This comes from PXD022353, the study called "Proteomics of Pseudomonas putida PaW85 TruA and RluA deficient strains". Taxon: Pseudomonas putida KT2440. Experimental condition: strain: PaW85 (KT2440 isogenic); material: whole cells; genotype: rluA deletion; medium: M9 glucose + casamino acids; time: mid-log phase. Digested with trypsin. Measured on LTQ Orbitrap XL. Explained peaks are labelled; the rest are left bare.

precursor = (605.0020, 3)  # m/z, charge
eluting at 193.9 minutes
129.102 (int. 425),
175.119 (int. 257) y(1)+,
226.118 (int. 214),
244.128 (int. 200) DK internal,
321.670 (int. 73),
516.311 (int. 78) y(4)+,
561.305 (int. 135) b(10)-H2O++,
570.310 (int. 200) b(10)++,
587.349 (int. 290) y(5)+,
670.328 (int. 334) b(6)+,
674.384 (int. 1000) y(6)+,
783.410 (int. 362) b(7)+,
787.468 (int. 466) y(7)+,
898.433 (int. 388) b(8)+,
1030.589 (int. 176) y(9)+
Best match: GNRDNLIDKLSAVLER (very strong)
Modifications: none
Intensity explained: 85%
Bond coverage: 8 of 15
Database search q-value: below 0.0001
Organism: Pseudomonas putida